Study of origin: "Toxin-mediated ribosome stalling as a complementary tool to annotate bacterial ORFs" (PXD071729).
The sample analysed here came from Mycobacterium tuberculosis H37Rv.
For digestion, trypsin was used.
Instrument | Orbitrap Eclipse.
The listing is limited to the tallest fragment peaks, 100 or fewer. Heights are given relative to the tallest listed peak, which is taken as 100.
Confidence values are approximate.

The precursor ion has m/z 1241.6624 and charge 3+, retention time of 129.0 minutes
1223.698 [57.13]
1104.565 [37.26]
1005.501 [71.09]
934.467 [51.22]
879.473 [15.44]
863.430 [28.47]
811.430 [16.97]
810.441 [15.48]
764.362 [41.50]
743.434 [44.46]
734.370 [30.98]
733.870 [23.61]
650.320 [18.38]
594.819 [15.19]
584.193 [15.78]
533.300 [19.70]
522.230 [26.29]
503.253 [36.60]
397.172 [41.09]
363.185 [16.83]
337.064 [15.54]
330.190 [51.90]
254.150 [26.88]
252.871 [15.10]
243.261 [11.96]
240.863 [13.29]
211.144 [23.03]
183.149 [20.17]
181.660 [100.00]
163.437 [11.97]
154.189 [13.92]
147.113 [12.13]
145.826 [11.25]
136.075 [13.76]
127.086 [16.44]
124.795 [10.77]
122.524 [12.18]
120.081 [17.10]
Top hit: SRYDEIVAAVTNFVTALPVGPPSDPAAQIGPLISEK
How sure: very likely
Modifications: none
Backbone bonds with an ion: 12 of 35
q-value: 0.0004
Residues whose order the peaks leave open: S1-D4, E5-I6, T11-F13, V14-G20, P21-D24, P25-I29, G30-I33, S34-E35
Assignments: y(1) = 147.11, y(3) = 363.19, y(7) = 743.43, y(12) = 1223.70, y(16) 2+ = 810.44, b(4) = 522.23, b(6) = 764.36, b(7) = 863.43, b(8) = 934.47, b(9) = 1005.50, b(9) 2+ = 503.25, b(10) = 1104.57, b(13) 2+ = 733.87, y(18)-H2O 2+ = 879.47, int LP-CO = 183.15, int LP = 211.14, int PVG = 254.15, int PPSD = 397.17, immonium F = 120.08, immonium Y = 136.08, b(13) 2+ M+1 = 734.37